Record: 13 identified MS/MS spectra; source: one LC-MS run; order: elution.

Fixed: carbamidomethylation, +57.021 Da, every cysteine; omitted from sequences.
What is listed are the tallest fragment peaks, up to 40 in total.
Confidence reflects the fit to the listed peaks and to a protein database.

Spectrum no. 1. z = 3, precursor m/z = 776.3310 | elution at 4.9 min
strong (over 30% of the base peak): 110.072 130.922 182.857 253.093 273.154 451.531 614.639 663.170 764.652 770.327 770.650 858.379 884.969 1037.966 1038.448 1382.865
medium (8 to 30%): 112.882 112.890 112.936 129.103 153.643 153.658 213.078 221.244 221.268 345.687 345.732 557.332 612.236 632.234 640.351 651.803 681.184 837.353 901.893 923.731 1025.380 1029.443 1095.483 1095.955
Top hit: HDSNASPNSDSEDGHHHNNKK
Reliability: 90%
Not ruled out: none found
Formula: C91H135N35O38; Protein match: Mitochondrial outer membrane protein OM14 (OM14, P38325); Protein positions: 7-27; Organism: Saccharomyces cerevisiae; Neutral mass: 2325.971 Da; Order not shown by the fragments: H1-D2, S3-A5, P7-D10, S11-H16, H17-K21
Fragment annotation:
H immonium: 110.072
y1-18: 129.103
b2: 253.093
b6: 612.236
y5: 640.351
y11^2: 651.803
precursor-18^3: 770.327
precursor-17^3: 770.650
y15^2: 858.379
y16^2: 901.893
b10: 1025.380
y19-17^2: 1029.443
y19^2: 1037.966

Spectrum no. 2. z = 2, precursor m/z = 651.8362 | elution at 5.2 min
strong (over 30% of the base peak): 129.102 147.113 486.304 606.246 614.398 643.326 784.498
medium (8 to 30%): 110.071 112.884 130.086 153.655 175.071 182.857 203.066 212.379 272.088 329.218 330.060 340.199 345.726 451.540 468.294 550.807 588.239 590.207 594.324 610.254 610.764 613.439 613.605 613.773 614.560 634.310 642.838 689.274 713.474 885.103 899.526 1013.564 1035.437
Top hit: DSSNDAVKPNKK
Reliability: 99%
Not ruled out: none found
Formula: C53H91N17O21; Protein match: Threonine--tRNA ligase, cytoplasmic (THS1, P04801); Protein positions: 19-30; Organism: Saccharomyces cerevisiae; Neutral mass: 1301.658 Da; Order not shown by the fragments: P9-K11
Fragment annotation:
y1-18: 129.102
y1-17: 130.086
y1: 147.113
a2: 175.071
b2: 203.066
b3-18: 272.088
int KPN: 340.199
y4-18: 468.294
y4: 486.304
y10^2: 550.807
b6: 590.207
y11^2: 594.324
y5: 614.398
precursor-18^2: 642.838
precursor-17^2: 643.326
b7: 689.274
y6: 713.474
y7: 784.498
y8: 899.526
y9: 1013.564

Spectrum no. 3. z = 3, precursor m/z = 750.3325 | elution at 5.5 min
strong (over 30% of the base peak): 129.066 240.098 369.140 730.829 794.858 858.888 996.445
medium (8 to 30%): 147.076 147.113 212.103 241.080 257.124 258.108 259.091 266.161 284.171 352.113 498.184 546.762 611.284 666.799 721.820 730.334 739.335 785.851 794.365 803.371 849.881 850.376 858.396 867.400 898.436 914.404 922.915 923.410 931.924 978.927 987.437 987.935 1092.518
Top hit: EQEEQQQQEGHNNKEEHK
Reliability: 99%
Not ruled out: none found
Formula: C89H137N31O38; Protein match: RNA polymerase II degradation factor 1 (DEF1, P35732); Protein positions: 201-218; Organism: Saccharomyces cerevisiae; Neutral mass: 2247.976 Da; Order not shown by the fragments: E1-Q2, G10-H11, N12-E16
Fragment annotation:
y1: 147.113
b2-18: 240.098
b2-17: 241.080
int QQ: 257.124
b2: 258.108
int EE: 259.091
y2-18: 266.161
y2: 284.171
b3-18: 369.140
b4-18: 498.184
y9^2: 546.762
y10^2: 611.284
y11-17^2: 666.799
y12-18^2: 730.334
y12-17^2: 730.829
y12^2: 739.335
y13-18^2: 794.365
y13-17^2: 794.858
y13^2: 803.371
y14-18^2: 858.396
y14-17^2: 858.888
y14^2: 867.400
y7: 898.436
y15-18^2: 922.915
y15-17^2: 923.410
y15^2: 931.924
y16-18^2: 987.437
y16-17^2: 987.935
y16^2: 996.445
y9: 1092.518

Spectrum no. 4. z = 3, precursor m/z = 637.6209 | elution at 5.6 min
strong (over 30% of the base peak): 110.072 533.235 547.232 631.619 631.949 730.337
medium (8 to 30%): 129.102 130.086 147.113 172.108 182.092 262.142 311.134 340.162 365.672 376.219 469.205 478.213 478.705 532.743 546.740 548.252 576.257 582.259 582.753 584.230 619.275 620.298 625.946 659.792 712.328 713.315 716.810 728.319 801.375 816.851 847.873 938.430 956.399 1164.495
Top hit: QAQQHHQDHAPGNAEDK
Reliability: 99%
Not ruled out: none found
Formula: C77H115N29O29; Protein match: Transcription elongation factor S-II (DST1, P07273); Protein positions: 84-100; Organism: Saccharomyces cerevisiae; Neutral mass: 1909.841 Da; Order not shown by the fragments: Q1-Q4, Q7-D8, A10-G12, N13-E15
Fragment annotation:
H immonium: 110.072
y1-18: 129.102
y1-17: 130.086
y1: 147.113
a2: 172.108
b2-18: 182.092
y2: 262.142
b3-17: 311.134
int APGN: 340.162
b6^2: 365.672
int PGNAE: 469.205
b8-18^2: 478.213
b8-17^2: 478.705
b9-18^2: 546.740
b9-17^2: 547.232
y5: 576.257
b10-18^2: 582.259
b10-17^2: 582.753
int PGNAED: 584.230
precursor-18^3: 631.619
precursor-17^3: 631.949
y12^2: 659.792
b6-18: 712.328
b6-17: 713.315
b13-17^2: 716.810
y13^2: 728.319
b6: 730.337
y8: 801.375
b15-17^2: 816.851
y15-17^2: 847.873
y9: 938.430
b8-17: 956.399
b10-17: 1164.495

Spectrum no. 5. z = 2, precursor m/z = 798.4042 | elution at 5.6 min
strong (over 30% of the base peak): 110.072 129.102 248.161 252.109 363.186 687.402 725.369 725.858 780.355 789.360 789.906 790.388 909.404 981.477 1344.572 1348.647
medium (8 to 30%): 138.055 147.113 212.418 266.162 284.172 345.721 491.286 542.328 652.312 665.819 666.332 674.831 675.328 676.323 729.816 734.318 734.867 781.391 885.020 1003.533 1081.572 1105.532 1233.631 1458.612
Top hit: KQEEHQEPVKDTK
Reliability: 99%
Not ruled out: none found
Formula: C67H110N20O25; Protein match: Large ribosomal subunit protein mL50 (MRPL13, Q02204); Protein positions: 47-59; Organism: Saccharomyces cerevisiae; Neutral mass: 1594.794 Da; Order not shown by the fragments: K1-E4, P8-V9
Fragment annotation:
H immonium: 110.072
y1-18: 129.102
y1: 147.113
y2: 248.161
y3: 363.186
y4: 491.286
b5: 652.312
b11-18^2: 665.819
b11^2: 674.831
b11^2 isotope: 675.328
y6: 687.402
y12-17^2: 725.858
b6: 780.355
precursor-17^2: 789.906
b7: 909.404
y9: 1081.572
b9: 1105.532
b10: 1233.631
b11: 1348.647

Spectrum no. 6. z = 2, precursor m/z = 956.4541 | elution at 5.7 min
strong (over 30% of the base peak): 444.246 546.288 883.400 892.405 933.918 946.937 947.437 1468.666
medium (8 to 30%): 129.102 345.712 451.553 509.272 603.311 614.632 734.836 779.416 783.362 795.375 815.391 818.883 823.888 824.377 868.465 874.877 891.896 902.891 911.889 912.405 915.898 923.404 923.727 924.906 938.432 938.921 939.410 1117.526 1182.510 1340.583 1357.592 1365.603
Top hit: RKHEEDEEESAKPAEK
Reliability: 90%
Not ruled out: none found
Formula: C78H126N24O32; Protein match: FK506-binding protein 4 (FPR4, Q06205); Protein positions: 243-258; Organism: Saccharomyces cerevisiae; Neutral mass: 1910.894 Da; Order not shown by the fragments: R1-D6, S10-A11
Fragment annotation:
y1-18: 129.102
y4: 444.246
b12^2: 734.836
b13^2: 783.362
b6: 795.375
b14^2: 818.883
b15^2: 883.400
y10: 1117.526
b9: 1182.510
b11: 1340.583
b12: 1468.666

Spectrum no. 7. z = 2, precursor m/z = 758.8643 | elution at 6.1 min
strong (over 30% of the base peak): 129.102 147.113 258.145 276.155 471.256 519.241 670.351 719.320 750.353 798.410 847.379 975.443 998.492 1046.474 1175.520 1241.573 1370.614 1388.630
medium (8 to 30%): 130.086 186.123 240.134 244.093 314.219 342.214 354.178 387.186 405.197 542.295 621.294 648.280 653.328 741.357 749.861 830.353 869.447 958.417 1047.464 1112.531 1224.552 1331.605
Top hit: KGGVEAQQAENEEK
Reliability: 99%
Not ruled out: none found
Formula: C61H101N19O26; Protein match: Phosphoserine aminotransferase (SER1, P33330); Protein positions: 291-304; Organism: Saccharomyces cerevisiae; Neutral mass: 1515.714 Da; Order not shown by the fragments: G3-V4
Fragment annotation:
y1-18: 129.102
y1-17: 130.086
y1: 147.113
b2: 186.123
int EN: 244.093
y2-18: 258.145
y2: 276.155
a4: 314.219
b4: 342.214
y3-18: 387.186
y3: 405.197
b5: 471.256
y4: 519.241
b6: 542.295
b12^2: 621.294
y5: 648.280
b7-17: 653.328
b7: 670.351
y6: 719.320
precursor-18^2: 749.861
precursor-17^2: 750.353
b8: 798.410
y7-17: 830.353
y7: 847.379
b9: 869.447
y8-17: 958.417
y8: 975.443
b10: 998.492
y9: 1046.474
b11: 1112.531
y10: 1175.520
b12-17: 1224.552
b12: 1241.573
y12: 1331.605
b13: 1370.614
y13: 1388.630

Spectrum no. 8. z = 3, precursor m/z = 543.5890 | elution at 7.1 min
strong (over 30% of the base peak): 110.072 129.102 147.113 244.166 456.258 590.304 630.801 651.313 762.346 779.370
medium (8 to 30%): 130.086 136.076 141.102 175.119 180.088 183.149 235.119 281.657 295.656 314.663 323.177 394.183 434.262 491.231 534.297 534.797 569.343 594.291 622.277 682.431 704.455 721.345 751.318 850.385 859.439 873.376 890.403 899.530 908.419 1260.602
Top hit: VPHQQMEQGCSSLK
Reliability: 99%
Not ruled out: none found
Formula: C66H109N21O23S2; Protein match: Peroxisomal membrane protein import receptor PEX19 (PEX19, Q07418); Protein positions: 110-123; Organism: Saccharomyces cerevisiae; Neutral mass: 1627.745 Da; Order not shown by the fragments: V1-Q5, S11-L13
Fragment annotation:
H immonium: 110.072
y1-18: 129.102
y1-17: 130.086
y1: 147.113
int PH: 235.119
b5^2: 295.656
int HQQ: 394.183
y4: 434.262
b5: 590.304
y5: 594.291
int PHQQM: 622.277
y6: 651.313
b6: 721.345
int PHQQME: 751.318
y7-17: 762.346
y7: 779.370
b7: 850.385
y8-18: 890.403
y8: 908.419

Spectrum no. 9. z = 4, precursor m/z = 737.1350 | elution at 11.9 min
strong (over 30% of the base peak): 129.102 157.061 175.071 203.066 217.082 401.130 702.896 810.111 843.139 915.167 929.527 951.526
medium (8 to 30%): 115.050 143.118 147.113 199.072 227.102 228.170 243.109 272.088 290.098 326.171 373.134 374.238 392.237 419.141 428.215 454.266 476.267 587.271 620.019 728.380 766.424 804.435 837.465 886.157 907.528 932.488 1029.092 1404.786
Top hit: SDSEVNQEAKPEVKPEVKPETHINLK
Reliability: 90%
Not ruled out: none found
Formula: C127H209N35O45; Protein match: Ubiquitin-like protein SMT3 (SMT3, Q12306); Protein positions: 2-27; Organism: Saccharomyces cerevisiae; Neutral mass: 2944.511 Da; Order not shown by the fragments: S1-D2, N6-E8, A9-K10, P11-K14, P15-K18, P19-I23, N24-L25
Fragment annotation:
y1-18: 129.102
y1: 147.113
a2: 175.071
int SE-18: 199.072
b2: 203.066
int SE: 217.082
int PE: 227.102
int VK: 228.170
int NQ: 243.109
b3-18: 272.088
b3: 290.098
int PEV: 326.171
y3: 374.238
b4-18: 401.130
b4: 419.141
int KPEV: 454.266
y8^2: 476.267
y16^3: 620.019
y12^2: 702.896
y21^3: 810.111
y22^3: 843.139
y23^3: 886.157
y24^3: 915.167
y16^2: 929.527
y8: 951.526
y18^2: 1029.092
y12: 1404.786

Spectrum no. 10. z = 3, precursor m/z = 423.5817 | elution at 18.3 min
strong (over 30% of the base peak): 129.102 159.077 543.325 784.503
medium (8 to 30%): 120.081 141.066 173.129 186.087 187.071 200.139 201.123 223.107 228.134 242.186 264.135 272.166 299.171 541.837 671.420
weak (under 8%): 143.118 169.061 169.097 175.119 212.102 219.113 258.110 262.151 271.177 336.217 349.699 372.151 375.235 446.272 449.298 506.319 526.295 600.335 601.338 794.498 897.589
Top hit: DAGQIIGLNVLR
Reliability: 90%
Not ruled out: none found
Formula: C55H97N17O17; Protein match: Heat shock protein SSC3, mitochondrial (ECM10, P39987); Protein positions: 181-192; Organism: Saccharomyces cerevisiae; Neutral mass: 1267.723 Da; Order not shown by the fragments: D1-A2, G3-Q4, G7-L11
Fragment annotation:
a2: 159.077
b2-18: 169.061
y1: 175.119
b2: 187.071
y2-17: 271.177
int GQI: 299.171
y6^2: 336.217
b4: 372.151
y8^2: 449.298
y10^2: 541.837
y6: 671.420
y7: 784.503
y8: 897.589

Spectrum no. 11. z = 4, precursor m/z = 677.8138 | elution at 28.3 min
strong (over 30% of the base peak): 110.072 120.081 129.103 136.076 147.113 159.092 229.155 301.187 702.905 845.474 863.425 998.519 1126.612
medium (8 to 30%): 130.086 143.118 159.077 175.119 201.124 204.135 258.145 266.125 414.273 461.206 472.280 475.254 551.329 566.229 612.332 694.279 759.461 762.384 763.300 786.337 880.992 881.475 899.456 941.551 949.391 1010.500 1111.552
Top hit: HQNEGQSEDNKEEWGEFLHLPGK
Reliability: 90%
Not ruled out: none found
Formula: C117H170N34O41; Protein match: Vacuolar protein sorting-associated protein 1 (VPS1, P21576); Protein positions: 109-131; Organism: Saccharomyces cerevisiae; Neutral mass: 2707.226 Da; Order not shown by the fragments: H1-Q2, N3-G5, Q6-E16, F17-L18
Fragment annotation:
H immonium: 110.072
F immonium: 120.081
y1-18: 129.103
y1-17: 130.086
y1: 147.113
W immonium: 159.092
y2: 204.135
int KE: 258.145
b2: 266.125
y3: 301.187
y4: 414.273
y5: 551.329
b5: 566.229
b16^2: 949.391

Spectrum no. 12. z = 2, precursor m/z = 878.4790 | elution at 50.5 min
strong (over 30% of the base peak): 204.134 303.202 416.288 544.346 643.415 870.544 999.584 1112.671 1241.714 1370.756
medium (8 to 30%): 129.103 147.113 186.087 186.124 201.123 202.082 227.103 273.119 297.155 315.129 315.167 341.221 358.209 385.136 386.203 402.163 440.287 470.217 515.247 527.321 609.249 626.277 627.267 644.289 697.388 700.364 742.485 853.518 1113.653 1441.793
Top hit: ISNAHGRLARELGFSK
Reliability: 90%
Not ruled out: none found
Formula: C76H126N26O22; Protein match: Zinc-dependent endopolyphosphatase (PPN2, P40152); Protein positions: 169-184; Organism: Saccharomyces cerevisiae; Neutral mass: 1754.943 Da; Order not shown by the fragments: I1-S2, H5-S15
Fragment annotation:
y1-18: 129.103
y1: 147.113
b2: 201.123
b3-18: 297.155
b3: 315.167
a4: 358.209
b4: 386.203
y12: 1370.756
y13: 1441.793

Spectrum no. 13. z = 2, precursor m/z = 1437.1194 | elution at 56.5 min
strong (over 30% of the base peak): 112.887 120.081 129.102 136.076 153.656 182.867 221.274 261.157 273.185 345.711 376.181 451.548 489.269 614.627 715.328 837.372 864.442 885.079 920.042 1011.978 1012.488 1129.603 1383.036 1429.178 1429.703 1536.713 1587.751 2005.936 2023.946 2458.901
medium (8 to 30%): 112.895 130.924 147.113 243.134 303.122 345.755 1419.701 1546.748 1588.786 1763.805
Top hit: IEMDDSCPPYELDSEIDDLFLDNK
Reliability: 90%
Not ruled out: none found
Formula: C123H185N27O48S2; Protein match: NAD-specific glutamate dehydrogenase (GDH2, P33327); Protein positions: 170-193; Organism: Saccharomyces cerevisiae; Neutral mass: 2872.224 Da; Order not shown by the fragments: I1-E2, M3-C7, P8-E11, L12-D17, D18-F20
Fragment annotation:
F immonium: 120.081
y1-18: 129.102
Y immonium: 136.076
y1: 147.113
b2: 243.134
y2: 261.157
y3: 376.181
y4: 489.269
int PPYELD: 715.328
y7: 864.442
y17^2: 1011.978
y17^2 isotope: 1012.488
y13: 1536.713
y17-17: 2005.936

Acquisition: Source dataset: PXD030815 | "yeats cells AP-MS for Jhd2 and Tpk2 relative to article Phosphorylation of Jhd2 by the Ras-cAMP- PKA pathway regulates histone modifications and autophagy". The sample originates from Saccharomyces cerevisiae. Sample details: material: affinity-purified protein complexes from cell lysate; medium: YPD rich medium; time: grown to OD600 1.0; extract: anti-FLAG or IgG bead affinity purification, on-bead trypsin digest. The proteins underwent trypsin digestion. Instrument: Q Exactive HF; fragmentation: HCD.